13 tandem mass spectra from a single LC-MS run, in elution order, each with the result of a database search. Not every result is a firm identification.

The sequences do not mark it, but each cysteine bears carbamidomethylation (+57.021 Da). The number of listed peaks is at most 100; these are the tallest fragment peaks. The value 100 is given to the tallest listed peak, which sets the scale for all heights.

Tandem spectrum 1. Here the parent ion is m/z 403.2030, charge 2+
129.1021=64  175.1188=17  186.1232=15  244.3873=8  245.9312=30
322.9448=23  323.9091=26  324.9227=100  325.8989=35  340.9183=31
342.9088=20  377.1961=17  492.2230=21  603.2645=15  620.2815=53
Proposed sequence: GKQDMAR
Chance of being right: 0.85
Theoretical neutral mass: 804.3912 Da
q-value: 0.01
Fragment matches: y5 at 620.2815; y4 at 492.2230; y1 at 175.1188; y3 at 377.1961; b2 at 186.1232

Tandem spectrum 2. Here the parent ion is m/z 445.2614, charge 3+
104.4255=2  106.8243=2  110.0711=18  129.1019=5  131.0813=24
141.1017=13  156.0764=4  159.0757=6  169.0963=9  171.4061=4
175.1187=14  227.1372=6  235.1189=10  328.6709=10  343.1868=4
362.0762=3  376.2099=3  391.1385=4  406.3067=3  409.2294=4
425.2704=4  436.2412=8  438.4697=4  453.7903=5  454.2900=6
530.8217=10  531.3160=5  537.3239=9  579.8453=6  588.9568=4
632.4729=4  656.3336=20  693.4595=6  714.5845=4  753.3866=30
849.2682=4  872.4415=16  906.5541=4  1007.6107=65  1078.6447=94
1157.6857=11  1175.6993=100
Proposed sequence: unidentified

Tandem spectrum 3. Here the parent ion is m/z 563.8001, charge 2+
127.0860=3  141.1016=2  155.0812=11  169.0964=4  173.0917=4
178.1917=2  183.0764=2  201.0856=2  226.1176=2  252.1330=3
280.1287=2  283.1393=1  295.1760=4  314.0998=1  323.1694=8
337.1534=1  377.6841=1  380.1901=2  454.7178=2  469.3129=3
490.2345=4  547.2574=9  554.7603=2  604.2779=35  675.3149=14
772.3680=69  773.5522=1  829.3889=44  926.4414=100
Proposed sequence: not identified

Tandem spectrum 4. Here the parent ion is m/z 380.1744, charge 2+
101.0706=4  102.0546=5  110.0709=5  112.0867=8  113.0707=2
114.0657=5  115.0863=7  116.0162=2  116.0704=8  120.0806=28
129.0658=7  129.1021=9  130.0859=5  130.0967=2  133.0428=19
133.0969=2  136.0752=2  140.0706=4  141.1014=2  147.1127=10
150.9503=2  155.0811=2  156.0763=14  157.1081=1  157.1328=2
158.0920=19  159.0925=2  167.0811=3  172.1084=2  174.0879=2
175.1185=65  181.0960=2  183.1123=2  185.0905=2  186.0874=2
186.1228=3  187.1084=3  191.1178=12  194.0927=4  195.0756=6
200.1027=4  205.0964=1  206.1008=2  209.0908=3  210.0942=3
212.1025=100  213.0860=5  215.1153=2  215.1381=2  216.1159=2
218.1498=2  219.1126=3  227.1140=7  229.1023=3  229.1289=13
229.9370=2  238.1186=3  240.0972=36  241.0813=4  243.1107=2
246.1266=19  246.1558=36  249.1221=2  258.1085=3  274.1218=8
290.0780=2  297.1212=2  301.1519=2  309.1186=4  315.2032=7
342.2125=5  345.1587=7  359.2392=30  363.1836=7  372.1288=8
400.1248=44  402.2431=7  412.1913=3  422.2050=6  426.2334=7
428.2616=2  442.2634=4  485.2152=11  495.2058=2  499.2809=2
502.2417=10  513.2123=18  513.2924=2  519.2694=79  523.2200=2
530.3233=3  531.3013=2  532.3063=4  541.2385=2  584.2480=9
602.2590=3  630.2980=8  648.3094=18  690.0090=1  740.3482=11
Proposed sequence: unidentified

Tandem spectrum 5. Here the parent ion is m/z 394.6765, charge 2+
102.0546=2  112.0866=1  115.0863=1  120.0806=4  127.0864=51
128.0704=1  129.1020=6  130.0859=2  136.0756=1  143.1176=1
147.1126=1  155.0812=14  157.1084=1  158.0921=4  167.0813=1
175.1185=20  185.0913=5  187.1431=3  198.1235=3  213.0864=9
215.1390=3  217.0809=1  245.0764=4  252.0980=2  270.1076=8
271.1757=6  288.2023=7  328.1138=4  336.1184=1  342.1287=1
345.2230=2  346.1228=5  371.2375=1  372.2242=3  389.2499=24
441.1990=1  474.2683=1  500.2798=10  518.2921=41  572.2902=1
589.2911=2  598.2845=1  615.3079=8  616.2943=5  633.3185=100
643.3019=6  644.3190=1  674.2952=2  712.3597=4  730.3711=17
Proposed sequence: not identified

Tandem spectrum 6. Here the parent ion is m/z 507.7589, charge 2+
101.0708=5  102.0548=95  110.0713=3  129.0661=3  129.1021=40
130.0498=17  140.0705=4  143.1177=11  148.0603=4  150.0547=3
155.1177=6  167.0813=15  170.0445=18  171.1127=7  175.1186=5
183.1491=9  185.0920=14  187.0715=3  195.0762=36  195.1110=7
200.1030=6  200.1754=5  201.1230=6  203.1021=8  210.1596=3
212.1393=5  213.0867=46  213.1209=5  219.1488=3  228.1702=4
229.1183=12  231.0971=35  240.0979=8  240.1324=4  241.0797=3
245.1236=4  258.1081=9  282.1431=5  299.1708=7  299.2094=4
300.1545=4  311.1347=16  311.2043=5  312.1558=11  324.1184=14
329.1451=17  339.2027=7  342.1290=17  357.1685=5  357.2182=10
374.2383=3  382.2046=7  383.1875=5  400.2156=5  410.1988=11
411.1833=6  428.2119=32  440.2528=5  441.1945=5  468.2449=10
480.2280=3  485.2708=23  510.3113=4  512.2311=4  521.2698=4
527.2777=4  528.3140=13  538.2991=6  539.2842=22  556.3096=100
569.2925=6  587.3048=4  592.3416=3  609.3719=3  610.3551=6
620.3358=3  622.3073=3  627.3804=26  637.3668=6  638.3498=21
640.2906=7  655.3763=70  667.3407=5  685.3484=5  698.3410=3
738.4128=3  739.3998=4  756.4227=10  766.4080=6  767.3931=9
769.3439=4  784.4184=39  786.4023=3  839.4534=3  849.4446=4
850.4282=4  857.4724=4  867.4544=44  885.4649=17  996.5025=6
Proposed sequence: ETEPPKGEK
Chance of being right: 0.45
Fragment matches: a1 at 102.0548; y6 at 655.3763; b2-H2O at 213.0867; y8-H2O at 867.4544; y1-H2O at 129.1021; y7 at 784.4184; b2 at 231.0971; y6-NH3 at 638.3498; y8 at 885.4649; b3-H2O at 342.1290; y7-NH3 at 767.3931; a2 at 203.1021; y6-H2O at 637.3668; y7-H2O at 766.4080

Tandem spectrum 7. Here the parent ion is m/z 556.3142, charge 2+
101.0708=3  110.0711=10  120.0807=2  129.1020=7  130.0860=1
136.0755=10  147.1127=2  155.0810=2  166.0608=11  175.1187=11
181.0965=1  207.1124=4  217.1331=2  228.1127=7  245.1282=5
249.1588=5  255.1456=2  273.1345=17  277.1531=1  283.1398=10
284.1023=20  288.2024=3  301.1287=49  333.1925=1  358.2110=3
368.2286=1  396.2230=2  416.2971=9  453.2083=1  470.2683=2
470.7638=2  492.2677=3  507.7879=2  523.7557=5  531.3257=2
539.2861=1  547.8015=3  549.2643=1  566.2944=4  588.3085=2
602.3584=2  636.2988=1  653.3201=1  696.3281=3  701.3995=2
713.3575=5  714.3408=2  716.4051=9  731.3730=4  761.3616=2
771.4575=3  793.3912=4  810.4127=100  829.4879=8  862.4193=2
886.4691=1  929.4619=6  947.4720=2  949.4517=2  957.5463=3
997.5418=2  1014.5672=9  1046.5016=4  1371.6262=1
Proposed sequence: unassigned

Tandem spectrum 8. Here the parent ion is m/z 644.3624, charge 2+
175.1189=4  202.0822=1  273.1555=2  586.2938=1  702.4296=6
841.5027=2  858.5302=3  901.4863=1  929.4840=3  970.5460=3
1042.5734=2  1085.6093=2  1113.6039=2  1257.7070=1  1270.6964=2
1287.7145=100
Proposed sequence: unidentified

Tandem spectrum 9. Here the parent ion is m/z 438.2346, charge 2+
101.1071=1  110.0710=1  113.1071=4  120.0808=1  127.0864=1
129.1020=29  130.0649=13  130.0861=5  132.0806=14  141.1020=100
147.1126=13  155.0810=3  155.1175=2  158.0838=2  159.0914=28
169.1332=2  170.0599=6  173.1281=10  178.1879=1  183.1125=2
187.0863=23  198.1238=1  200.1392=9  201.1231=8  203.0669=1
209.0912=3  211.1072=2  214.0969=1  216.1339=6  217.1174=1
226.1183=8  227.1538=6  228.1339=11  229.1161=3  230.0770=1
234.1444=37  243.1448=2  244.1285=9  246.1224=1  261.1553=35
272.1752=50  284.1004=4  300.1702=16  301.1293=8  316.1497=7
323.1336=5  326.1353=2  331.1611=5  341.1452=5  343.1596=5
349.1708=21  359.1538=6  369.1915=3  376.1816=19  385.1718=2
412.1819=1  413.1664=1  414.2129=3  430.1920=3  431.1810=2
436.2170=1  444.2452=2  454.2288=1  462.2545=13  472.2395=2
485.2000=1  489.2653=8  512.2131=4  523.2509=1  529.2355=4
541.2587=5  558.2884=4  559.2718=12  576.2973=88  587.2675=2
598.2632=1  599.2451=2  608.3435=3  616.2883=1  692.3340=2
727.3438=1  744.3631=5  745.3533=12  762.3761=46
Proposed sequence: LWNLDSK
Chance of being right: 0.65
Other candidates: LWSLDNK (confidence 0.30)
More than one sequence is compatible with the scan.
Fragment matches (first sequence): y5 at 576.2973; a2 at 272.1752; y6 at 762.3761; y2 at 234.1444; y1-H2O at 129.1020; immonium W at 159.0914; y3 at 349.1708; b2 at 300.1702; y1 at 147.1126; y4 at 462.2545; y5-NH3 at 559.2718; y6-NH3 at 745.3533; int. NL at 228.1339; int. NL-CO at 200.1392; int. LD-CO at 201.1231; int. WN at 301.1293; int. LDS at 316.1497; y2-H2O at 216.1339; int. NLD at 343.1596; y1-NH3 at 130.0861; y6-H2O at 744.3631; y3-H2O at 331.1611; y5-H2O at 558.2884; int. WNLD at 529.2355; int. NLDS at 430.1920; b3 at 414.2129; int. LD at 229.1161; y4-H2O at 444.2452; immonium K at 101.1071; int. DS at 203.0669; y2-NH3 at 217.1174

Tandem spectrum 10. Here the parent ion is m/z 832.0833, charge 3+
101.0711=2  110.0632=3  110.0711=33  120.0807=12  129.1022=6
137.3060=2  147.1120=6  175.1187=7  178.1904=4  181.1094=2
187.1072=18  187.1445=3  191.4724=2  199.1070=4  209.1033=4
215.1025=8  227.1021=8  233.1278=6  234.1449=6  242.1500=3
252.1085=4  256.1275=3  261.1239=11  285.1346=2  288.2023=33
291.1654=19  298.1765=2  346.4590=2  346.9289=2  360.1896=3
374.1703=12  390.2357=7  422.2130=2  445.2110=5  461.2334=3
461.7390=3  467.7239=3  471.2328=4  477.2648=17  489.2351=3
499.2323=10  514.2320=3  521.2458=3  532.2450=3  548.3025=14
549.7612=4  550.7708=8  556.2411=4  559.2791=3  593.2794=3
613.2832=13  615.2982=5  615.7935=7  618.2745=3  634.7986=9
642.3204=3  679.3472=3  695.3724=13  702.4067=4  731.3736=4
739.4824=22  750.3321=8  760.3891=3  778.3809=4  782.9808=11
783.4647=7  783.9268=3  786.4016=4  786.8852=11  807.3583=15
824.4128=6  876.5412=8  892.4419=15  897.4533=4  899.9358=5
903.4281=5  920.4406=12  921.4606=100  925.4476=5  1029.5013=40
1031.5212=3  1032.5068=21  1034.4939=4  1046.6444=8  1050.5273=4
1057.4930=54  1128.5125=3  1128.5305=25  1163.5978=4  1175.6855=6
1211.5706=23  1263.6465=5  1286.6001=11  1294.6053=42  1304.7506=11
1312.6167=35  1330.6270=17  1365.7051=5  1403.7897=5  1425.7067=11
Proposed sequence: none found

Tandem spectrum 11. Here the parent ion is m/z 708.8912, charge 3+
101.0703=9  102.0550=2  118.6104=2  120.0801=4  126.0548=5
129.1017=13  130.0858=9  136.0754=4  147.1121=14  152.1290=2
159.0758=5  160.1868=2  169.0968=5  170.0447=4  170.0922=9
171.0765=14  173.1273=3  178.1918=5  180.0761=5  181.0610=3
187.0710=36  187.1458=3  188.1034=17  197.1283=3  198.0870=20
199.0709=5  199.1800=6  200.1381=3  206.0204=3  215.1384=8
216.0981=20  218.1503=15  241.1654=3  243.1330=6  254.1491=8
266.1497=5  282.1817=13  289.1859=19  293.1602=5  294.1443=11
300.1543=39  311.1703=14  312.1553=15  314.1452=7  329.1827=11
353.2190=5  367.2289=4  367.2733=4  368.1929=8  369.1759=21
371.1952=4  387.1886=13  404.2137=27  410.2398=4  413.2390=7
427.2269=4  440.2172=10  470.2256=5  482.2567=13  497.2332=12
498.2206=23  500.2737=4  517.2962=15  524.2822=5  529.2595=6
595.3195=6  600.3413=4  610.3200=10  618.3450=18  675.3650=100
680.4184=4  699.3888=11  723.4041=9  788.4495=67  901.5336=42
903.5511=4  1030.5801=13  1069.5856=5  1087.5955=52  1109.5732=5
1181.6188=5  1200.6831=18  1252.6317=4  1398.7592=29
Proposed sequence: unidentified

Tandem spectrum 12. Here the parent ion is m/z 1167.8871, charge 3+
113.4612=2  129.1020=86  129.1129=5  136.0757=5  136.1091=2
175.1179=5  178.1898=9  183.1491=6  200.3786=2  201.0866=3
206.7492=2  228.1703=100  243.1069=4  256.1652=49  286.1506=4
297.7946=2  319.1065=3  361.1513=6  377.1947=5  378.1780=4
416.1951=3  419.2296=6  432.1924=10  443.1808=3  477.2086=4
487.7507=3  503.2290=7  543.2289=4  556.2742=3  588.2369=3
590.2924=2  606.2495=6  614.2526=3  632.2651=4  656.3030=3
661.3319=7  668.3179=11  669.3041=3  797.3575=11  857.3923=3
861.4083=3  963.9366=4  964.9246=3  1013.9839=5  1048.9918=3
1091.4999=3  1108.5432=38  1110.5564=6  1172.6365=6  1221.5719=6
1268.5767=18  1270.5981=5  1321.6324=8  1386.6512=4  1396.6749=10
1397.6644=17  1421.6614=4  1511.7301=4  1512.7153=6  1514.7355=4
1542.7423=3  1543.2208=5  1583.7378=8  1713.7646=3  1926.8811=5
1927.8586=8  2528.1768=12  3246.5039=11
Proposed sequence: no peptide assigned

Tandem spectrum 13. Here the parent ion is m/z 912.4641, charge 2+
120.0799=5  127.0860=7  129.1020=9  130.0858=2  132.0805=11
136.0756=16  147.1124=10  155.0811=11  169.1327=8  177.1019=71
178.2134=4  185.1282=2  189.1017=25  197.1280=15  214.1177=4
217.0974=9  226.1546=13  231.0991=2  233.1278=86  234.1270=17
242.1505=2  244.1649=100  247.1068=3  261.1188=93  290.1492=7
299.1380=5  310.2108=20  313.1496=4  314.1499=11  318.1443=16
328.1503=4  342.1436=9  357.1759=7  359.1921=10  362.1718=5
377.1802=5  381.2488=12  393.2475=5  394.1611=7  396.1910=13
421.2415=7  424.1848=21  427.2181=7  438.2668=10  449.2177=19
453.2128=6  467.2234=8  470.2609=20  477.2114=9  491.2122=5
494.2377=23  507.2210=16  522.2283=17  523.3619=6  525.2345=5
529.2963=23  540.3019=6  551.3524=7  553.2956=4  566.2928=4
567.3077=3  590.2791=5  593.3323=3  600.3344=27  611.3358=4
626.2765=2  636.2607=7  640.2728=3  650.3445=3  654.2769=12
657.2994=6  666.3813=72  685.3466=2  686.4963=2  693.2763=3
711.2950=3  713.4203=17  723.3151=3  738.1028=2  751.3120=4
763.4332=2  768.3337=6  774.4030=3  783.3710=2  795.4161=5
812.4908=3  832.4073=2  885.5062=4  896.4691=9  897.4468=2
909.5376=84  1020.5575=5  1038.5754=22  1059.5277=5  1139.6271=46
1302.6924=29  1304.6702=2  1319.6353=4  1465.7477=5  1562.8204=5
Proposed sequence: unidentified

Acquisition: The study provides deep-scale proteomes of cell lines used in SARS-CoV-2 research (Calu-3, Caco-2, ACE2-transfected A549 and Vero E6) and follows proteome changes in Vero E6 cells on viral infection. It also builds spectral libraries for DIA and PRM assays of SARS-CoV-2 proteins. Enzymatic digestion was performed using trypsin. For these measurements the instrument was Orbitrap Fusion Lumos.